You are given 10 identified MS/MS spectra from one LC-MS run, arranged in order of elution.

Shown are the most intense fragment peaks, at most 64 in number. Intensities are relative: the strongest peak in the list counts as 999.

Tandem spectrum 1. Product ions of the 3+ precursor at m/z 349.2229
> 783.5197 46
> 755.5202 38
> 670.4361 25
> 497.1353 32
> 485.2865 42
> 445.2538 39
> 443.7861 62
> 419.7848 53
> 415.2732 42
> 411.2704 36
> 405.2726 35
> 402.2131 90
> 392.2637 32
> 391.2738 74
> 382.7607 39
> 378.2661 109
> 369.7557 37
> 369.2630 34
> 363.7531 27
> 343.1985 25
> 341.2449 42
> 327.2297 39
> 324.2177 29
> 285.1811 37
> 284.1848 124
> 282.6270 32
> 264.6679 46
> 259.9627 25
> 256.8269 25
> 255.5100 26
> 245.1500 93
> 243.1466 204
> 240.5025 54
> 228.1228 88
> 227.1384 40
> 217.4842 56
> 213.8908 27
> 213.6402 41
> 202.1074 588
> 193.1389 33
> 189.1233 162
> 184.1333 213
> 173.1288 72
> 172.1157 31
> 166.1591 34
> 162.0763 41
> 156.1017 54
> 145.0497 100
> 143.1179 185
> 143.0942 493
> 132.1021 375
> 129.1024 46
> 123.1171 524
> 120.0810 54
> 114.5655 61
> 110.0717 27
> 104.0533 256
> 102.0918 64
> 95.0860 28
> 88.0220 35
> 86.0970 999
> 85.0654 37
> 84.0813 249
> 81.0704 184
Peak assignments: 132.10 y1 +L, 189.12 y2 +G, 363.75 b6^2, 84.08 Imm-K-NH3, 86.10 Imm-L/I, 104.05 Imm-M
Proposed peptide: KRLKSIMGL - 0.90
Observed mass: 1044.647 Da

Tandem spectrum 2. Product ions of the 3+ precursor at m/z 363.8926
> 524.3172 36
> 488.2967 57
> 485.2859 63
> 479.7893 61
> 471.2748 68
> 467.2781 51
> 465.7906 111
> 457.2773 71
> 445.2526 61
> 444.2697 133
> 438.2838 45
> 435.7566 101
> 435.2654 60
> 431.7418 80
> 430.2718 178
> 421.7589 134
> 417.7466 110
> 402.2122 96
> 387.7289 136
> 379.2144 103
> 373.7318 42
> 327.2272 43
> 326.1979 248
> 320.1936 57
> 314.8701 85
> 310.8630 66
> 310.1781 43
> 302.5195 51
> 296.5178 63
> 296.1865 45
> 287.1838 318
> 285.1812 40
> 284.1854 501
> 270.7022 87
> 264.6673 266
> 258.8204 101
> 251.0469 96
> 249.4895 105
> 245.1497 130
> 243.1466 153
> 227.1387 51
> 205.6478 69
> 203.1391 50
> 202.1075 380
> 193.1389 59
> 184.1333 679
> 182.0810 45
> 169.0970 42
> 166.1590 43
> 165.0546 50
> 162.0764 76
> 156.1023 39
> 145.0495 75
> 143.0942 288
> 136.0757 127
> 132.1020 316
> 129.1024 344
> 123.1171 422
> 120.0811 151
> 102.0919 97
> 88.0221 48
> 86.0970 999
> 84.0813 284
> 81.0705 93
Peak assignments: 132.10 y1 +L, 203.14 y2 +A, 387.73 b6^2, 444.27 b7^2 +L, 479.79 b8^2 +A, 296.19 b2-NH3, 379.21 b6-NH3^2, 435.27 b7-H2O^2, 435.76 b7-NH3^2, 471.27 b8-NH3^2, 488.30 internal RAFL, 86.10 Imm-L/I, 120.08 Imm-F
Proposed peptide: RRSRAFLAL - 0.95
Observed mass: 1088.656 Da

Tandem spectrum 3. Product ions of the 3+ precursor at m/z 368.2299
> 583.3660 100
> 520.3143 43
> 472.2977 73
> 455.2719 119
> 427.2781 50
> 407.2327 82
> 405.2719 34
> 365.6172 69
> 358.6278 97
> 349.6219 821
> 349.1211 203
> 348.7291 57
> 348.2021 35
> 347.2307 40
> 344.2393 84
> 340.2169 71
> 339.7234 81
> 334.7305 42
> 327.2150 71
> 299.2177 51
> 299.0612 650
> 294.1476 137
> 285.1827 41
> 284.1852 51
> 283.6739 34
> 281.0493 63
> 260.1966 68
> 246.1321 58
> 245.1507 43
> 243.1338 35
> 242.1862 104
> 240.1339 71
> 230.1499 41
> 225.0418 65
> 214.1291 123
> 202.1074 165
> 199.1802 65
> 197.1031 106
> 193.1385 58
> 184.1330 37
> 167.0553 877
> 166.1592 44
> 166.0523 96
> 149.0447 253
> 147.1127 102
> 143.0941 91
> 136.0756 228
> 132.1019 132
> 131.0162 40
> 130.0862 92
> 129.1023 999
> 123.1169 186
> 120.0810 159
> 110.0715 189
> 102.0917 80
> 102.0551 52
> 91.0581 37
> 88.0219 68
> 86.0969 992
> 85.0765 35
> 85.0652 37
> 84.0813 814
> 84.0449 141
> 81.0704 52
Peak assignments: 166.05 y1 +M[Oxidation], 294.15 y2 +K, 407.23 y3 +L, 520.31 y4 +L, 214.13 b2 +GR, 327.22 b3 +L, 455.27 b4 +Q, 583.37 b5 +K, 348.73 b6^2 +L, 405.27 b7^2 +L, 102.06 y1-CH4SO, 230.15 y2-CH4SO, 197.10 b2-NH3, 283.67 b5-NH3^2, 339.72 b6-H2O^2, 340.22 b6-NH3^2, 299.22 a3, 427.28 a4, 84.04 Imm-Q-NH3, 84.08 Imm-K-NH3, 86.10 Imm-L/I
Proposed peptide: GRLQKLLKM[Oxidation] - 0.85 or RGLQKM[Oxidation]LLK - 0.10
Observed mass: 1101.668 Da

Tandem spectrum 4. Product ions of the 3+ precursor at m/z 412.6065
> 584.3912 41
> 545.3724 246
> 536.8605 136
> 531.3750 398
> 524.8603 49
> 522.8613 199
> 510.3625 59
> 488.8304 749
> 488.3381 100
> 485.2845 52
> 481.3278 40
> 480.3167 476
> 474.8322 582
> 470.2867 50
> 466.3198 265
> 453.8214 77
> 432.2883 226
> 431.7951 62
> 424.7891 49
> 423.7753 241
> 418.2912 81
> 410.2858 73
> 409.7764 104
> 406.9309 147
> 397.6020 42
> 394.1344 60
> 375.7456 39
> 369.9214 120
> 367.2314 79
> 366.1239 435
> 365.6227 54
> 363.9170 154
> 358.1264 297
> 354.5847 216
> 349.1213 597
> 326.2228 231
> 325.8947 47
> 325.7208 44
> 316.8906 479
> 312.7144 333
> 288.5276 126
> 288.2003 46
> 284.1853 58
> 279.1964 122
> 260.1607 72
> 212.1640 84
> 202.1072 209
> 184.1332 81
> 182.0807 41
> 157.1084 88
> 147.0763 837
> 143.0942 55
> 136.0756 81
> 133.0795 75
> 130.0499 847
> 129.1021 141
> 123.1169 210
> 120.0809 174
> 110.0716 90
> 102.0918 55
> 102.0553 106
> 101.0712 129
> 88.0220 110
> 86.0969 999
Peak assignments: 147.08 y1 +Q, 260.16 y2 +L, 157.11 b2^2 +RR, 375.75 b6^2, 432.29 b7^2 +L, 488.83 b8^2 +L, 545.37 b9^2 +L, 130.05 y1-NH3, 367.23 b6-NH3^2, 423.78 b7-NH3^2, 480.32 b8-NH3^2, 536.86 b9-NH3^2, 406.93 precursor-NH3^3, 86.10 Imm-L/I, 101.07 Imm-Q
Proposed peptide: RRLPRALLLQ - 0.95
Observed mass: 1234.798 Da

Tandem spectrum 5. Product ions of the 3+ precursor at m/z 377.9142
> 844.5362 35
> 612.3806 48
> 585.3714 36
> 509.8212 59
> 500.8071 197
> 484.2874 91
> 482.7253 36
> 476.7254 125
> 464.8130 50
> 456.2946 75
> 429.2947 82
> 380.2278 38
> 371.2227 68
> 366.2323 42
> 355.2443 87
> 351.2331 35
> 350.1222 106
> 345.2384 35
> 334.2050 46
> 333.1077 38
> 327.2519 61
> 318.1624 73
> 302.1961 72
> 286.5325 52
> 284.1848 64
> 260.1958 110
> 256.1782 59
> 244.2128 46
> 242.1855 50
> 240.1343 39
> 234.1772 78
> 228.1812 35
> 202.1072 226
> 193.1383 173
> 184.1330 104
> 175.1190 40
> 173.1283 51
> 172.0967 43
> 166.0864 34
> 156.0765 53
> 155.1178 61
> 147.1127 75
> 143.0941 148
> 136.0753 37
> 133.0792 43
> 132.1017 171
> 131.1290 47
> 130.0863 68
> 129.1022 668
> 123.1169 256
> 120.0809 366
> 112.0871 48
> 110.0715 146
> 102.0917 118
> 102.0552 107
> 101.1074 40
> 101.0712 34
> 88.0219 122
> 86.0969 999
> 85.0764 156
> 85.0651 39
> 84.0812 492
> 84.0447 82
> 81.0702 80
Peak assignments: 132.10 y1 +I, 260.20 y2 +K, 256.18 b2 +RV, 355.24 b3 +V, 484.29 b4 +E, 612.38 b5 +K, 380.23 b6^2 +F, 242.19 y2-H2O, 371.22 b6-H2O^2, 228.18 a2, 327.25 a3, 456.29 a4, 84.04 Imm-E-H2O, 84.08 Imm-K-NH3, 86.10 Imm-L/I, 101.11 Imm-K, 102.06 Imm-E, 112.09 Imm-R-NH3
Proposed peptide: RVVEKFLKI - 0.99
Observed mass: 1130.721 Da

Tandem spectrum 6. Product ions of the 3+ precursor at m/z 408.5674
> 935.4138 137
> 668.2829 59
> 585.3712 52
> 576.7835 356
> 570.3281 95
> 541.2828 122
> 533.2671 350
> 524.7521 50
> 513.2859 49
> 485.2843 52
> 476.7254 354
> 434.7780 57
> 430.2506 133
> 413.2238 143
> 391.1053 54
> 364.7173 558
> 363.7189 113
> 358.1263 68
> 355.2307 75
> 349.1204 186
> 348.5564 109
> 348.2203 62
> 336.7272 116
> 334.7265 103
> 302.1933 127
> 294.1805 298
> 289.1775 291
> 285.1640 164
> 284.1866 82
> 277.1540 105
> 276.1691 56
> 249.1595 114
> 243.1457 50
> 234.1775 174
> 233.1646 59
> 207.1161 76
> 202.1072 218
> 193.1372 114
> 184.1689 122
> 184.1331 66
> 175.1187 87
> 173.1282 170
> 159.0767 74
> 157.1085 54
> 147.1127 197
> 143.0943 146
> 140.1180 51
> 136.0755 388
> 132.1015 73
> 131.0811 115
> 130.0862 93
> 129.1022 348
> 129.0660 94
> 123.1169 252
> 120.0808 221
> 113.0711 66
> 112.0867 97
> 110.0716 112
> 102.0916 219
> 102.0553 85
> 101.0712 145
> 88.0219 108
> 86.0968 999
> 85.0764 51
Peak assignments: 147.11 y1 +K, 294.18 y2 +F, 570.33 y4 +YI, 285.16 b2 +RQ, 413.22 b3 +Q, 207.12 b3^2, 541.28 b4 +Q, 129.10 y1-H2O, 130.09 y1-NH3, 276.17 y2-H2O, 277.15 y2-NH3, 513.29 a4, 533.27 internal QQLY, 86.10 Imm-L/I, 101.07 Imm-Q, 112.09 Imm-R-NH3, 120.08 Imm-F, 136.08 Imm-Y
Proposed peptide: RQQQLYIFK - 0.99
Observed mass: 1222.680 Da

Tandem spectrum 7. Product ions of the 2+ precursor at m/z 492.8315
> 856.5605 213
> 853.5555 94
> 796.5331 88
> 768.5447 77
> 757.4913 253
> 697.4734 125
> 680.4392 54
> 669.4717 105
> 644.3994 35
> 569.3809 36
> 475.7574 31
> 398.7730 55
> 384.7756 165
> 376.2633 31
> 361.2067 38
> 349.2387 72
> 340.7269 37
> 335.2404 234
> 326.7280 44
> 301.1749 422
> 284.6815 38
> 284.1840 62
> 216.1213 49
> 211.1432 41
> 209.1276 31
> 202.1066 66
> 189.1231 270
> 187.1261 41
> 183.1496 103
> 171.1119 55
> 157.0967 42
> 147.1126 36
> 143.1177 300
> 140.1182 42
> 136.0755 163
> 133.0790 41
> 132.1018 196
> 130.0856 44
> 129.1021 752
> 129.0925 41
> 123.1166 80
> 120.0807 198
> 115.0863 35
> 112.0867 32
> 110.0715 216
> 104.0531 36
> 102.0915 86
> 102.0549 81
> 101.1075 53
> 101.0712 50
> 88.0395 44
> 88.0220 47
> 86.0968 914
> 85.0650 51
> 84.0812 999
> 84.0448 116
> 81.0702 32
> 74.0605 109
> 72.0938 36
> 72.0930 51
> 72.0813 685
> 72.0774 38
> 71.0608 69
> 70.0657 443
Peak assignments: 132.10 y1 +I, 189.12 y2 +G, 757.49 y7, 856.56 y8 +V, 697.47 b6, 349.24 b6^2, 796.53 b7 +V, 398.77 b7^2, 853.56 b8 +G, 171.11 y2-H2O, 211.14 b2-NH3, 284.18 b5-NH3^2, 680.44 b6-NH3, 340.73 b6-NH3^2, 101.11 a1, 669.47 a6, 768.54 a7, 72.08 Imm-V, 84.08 Imm-K-NH3, 86.10 Imm-L/I, 112.09 Imm-R-NH3
Proposed peptide: KVLRSIVGI - 0.99
Observed mass: 983.648 Da

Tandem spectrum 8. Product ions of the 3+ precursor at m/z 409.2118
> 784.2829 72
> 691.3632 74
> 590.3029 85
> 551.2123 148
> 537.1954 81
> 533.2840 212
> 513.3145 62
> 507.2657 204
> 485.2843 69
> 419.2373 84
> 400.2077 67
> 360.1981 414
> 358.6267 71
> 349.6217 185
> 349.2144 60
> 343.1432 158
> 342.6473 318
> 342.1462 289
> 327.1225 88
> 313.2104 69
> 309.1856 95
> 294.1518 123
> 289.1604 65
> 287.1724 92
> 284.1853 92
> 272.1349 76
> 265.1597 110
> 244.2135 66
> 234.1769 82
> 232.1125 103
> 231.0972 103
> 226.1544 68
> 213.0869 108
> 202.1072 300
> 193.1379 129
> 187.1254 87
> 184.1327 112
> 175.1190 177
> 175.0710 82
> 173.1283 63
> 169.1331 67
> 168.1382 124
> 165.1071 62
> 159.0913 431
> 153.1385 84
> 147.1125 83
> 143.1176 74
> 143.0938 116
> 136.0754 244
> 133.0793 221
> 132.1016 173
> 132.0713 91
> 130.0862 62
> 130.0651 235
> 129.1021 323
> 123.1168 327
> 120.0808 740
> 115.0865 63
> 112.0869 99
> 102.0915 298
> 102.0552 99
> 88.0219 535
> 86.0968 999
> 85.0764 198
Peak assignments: 175.12 y1 +R, 289.16 y2 +N, 360.20 y3 +A, 507.27 y4 +F, 419.24 b3 +RVY, 533.28 b4 +N, 272.13 y2-NH3, 120.08 b2-NH3^2, 112.09 Imm-R-NH3, 136.08 Imm-Y, 159.09 Imm-W
Proposed peptide: RVYNWFANR - 0.99
Observed mass: 1224.614 Da

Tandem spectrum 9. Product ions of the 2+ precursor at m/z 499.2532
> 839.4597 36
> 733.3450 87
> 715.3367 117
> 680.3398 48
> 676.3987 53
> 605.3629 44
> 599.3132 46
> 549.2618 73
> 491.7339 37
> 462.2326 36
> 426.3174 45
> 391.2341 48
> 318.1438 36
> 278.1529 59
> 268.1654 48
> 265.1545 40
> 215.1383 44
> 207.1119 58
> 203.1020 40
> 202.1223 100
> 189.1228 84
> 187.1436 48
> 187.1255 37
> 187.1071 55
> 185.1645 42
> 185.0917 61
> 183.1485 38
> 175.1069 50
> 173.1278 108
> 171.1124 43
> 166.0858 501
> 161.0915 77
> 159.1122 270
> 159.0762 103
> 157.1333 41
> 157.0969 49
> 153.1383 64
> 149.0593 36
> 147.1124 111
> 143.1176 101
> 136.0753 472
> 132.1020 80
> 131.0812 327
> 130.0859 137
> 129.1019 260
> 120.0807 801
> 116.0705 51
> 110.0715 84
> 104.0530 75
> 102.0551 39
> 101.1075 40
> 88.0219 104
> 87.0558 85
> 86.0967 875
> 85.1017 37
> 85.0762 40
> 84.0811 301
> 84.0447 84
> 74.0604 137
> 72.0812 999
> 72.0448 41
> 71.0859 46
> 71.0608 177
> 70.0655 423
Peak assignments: 166.09 y1 +F, 265.15 y2 +V, 462.23 b4, 549.26 b5 +S, 733.35 b7 +PS, 715.34 b7-H2O, 101.11 a1, 70.07 Imm-P, 72.08 Imm-V, 84.08 Imm-K-NH3, 120.08 Imm-F
Proposed peptide: KAFDSPSVF - 0.95
Observed mass: 996.492 Da

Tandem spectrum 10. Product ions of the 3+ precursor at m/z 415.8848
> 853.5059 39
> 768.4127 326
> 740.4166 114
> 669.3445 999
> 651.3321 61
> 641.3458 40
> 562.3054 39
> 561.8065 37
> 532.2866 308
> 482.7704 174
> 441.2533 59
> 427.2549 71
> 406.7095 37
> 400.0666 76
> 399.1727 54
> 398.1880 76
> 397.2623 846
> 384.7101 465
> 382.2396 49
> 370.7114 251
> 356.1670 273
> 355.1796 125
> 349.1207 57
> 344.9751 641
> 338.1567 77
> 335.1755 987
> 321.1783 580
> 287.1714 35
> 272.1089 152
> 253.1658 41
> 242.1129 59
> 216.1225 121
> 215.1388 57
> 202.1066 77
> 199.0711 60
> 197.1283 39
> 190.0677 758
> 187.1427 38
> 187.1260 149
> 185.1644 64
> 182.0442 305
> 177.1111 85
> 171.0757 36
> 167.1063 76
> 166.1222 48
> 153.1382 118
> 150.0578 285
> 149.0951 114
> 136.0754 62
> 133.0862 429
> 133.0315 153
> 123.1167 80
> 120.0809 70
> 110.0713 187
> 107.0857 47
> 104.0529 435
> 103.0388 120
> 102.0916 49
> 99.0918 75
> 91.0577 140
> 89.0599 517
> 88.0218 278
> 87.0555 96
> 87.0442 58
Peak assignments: 150.06 y1 +M, 532.29 b4, 669.34 b5 +H, 335.18 b5^2, 768.41 b6 +V, 384.71 b6^2, 441.25 b7^2 +I, 253.17 b2-NH3, 651.33 b5-H2O, 482.77 b8-H2O^2, 641.35 a5, 740.42 a6, 87.06 Imm-N, 104.05 Imm-M, 110.07 Imm-H, 120.08 Imm-F
Proposed peptide: IRFDHVITNM - 0.99
Observed mass: 1244.633 Da

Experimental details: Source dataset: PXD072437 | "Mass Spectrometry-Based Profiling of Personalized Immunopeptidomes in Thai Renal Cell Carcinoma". Sample species: Homo sapiens. Tissue pulverised and lysed; HLA class I complexes immunopurified with W6/32 antibody on Protein G; peptides eluted in 10% acetic acid; offline RP-HPLC into 11 pooled fractions; nano LC-MS/MS on Q Exactive, label-free. Sample details: material: kidney tumour tissue; clinical group: renal cell carcinoma; extract: HLA class I immunopeptides (W6/32 immunoprecipitation); fraction: 4. Data were acquired on peptides that had not been treated with a protease. The mass spectrometer used for acquisition was Q Exactive HF.